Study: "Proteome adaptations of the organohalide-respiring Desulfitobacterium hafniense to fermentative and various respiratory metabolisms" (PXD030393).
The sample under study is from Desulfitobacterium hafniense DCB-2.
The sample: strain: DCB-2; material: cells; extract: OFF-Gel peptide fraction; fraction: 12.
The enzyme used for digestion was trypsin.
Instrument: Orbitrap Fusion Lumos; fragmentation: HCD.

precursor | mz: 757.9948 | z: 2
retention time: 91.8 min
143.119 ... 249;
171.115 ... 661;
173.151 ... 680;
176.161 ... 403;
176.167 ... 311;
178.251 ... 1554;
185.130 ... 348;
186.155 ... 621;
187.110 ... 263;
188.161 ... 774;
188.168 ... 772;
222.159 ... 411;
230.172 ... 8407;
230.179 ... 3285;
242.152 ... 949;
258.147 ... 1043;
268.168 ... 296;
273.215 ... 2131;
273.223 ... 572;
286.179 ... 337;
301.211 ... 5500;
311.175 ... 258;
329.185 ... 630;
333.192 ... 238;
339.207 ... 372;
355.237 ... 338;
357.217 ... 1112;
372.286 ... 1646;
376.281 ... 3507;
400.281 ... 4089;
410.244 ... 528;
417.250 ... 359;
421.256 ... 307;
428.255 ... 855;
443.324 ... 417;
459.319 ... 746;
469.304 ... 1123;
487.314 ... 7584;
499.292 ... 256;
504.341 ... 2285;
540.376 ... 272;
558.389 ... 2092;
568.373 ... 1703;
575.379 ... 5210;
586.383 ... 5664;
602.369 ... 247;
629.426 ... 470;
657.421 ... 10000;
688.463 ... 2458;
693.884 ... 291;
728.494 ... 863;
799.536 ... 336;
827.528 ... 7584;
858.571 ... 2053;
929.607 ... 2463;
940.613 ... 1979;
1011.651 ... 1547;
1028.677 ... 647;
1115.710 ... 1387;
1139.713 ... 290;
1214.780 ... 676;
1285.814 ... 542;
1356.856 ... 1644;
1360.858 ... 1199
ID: [TMT6plex]-AVSVAVAIAQK[TMT6plex] (prob. 0.99)
Molecular formula: C63[13C]8H125N15[15N]2O18
Mass error: +10.1 ppm
Explained intensity: 83%
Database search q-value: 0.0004
Observed mass: 1513.975 Da
Order taken from the database: V6-A7
Peaks accounted for: 376.281 y1, 504.341 y2, 575.379 y3, 688.463 y4, 858.571 y6, 929.607 y7, 1028.677 y8, 1115.710 y9, 1214.780 y10, 301.211 b1, 400.281 b2, 487.314 b3, 586.383 b4, 657.421 b5, 827.528 b7, 940.613 b8, 1011.651 b9, 1139.713 b10, 469.304 b3-H2O, 568.373 b4-H2O, 273.215 a1, 372.286 a2, 459.319 a3, 558.389 a4, 629.426 a5, 799.536 a7, 143.119 internal VA-CO, 171.115 internal VA, 185.130 internal AI, 187.110 internal VS, 242.152 internal AVA, 258.147 internal SVA, 268.168 internal VSV-H2O, 286.179 internal VSV, 355.237 internal AVAI, 357.217 internal VSVA, 230.172 tag ion